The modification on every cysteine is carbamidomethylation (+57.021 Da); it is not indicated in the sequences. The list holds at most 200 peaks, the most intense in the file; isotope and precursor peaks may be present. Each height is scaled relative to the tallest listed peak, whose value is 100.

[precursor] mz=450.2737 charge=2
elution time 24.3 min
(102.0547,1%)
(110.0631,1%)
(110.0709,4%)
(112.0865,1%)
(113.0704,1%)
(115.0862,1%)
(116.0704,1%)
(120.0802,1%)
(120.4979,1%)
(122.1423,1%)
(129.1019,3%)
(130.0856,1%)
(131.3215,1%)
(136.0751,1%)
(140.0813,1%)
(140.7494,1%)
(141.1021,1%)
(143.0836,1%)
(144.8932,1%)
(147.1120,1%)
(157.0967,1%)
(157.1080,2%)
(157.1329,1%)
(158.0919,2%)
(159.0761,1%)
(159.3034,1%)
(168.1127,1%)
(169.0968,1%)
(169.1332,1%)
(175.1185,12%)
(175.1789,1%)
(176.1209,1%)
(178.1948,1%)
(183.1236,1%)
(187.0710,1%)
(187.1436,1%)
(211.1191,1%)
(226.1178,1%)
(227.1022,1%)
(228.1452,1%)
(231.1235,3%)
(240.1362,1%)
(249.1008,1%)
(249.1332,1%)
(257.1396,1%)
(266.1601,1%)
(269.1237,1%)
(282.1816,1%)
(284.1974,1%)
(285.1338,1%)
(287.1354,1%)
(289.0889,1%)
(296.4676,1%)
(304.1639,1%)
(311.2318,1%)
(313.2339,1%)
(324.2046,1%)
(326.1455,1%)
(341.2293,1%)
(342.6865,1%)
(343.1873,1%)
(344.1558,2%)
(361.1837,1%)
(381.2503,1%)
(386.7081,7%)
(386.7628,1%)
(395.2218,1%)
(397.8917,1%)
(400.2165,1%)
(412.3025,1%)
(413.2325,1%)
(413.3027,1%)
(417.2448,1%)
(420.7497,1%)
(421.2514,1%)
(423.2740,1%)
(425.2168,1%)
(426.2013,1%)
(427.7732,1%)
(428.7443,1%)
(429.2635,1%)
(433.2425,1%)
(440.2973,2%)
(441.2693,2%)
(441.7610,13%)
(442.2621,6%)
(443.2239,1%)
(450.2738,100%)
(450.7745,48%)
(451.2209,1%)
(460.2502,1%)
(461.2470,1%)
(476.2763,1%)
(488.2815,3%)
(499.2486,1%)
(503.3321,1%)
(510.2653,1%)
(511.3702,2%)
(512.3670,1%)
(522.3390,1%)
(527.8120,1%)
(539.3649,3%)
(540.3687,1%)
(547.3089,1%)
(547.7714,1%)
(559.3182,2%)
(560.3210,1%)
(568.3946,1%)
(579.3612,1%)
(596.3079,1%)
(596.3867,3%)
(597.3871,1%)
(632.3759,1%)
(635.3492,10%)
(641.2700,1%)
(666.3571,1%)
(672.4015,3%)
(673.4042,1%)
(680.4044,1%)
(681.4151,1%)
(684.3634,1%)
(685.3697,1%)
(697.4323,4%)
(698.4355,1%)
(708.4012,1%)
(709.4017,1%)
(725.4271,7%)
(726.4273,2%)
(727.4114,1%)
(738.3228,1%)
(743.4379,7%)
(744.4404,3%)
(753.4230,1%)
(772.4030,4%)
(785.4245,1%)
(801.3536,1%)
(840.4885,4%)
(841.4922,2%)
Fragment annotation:
y1 +R	175.1185
y2 +E	304.1639
y3 +G	361.1837
y4 +V	460.2502
y5 +V	559.3182
y6 +I	672.4015
y7 +A	743.4379
b2 +RA	228.1452
b3 +I	341.2293
b4 +V	440.2973
b5 +V	539.3649
b6 +G	596.3867
b7 +E	725.4271
y1-H2O	157.1080
y1-NH3	158.0919
y2-NH3	287.1354
y3-NH3	344.1558
y4-NH3	443.2239
b2-NH3	211.1191
b3-NH3	324.2046
b4-NH3	423.2740
b5-NH3	522.3390
b6-NH3	579.3612
b7-NH3	708.4012
a3	313.2339
a4	412.3025
a5	511.3702
a6	568.3946
a7	697.4323
p-H2O^2	441.2693
p-NH3^2	441.7610
p^2	450.2738
internal-VG-CO	129.1019
internal-VG	157.0967
internal-GE-CO	159.0761
internal-GE	187.0710
internal-AIV	284.1974
immonium E	102.0547
immonium R-NH3	112.0865
y1 iso1	176.1209
a4 iso1	413.3027
p-NH3^2 iso1	442.2621
p^2 iso1	450.7745
b5 iso1	540.3687
y5 iso1	560.3210
b6 iso1	597.3871
y6 iso1	673.4042
a7 iso1	698.4355
b7-NH3 iso1	709.4017
b7 iso1	726.4273
y7 iso1	744.4404
Possible peptides:
- RAIVVGER (prob. 0.99)
Monoisotopic mass: 898.5348 Da; Backbone bonds with an ion: 7 of 7; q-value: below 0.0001; Observed mass: 898.533 Da; Stretches of unproven order: none

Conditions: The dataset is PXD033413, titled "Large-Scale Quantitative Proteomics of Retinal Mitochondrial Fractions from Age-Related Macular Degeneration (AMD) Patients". The sample under study is from Homo sapiens. Recorded for this sample: material: retinal pigment epithelium, organelle-enriched fraction; clinical group: early AMD (Minnesota Grading System stage 2). Protein digestion was performed with trypsin. Measured on Orbitrap Fusion Lumos.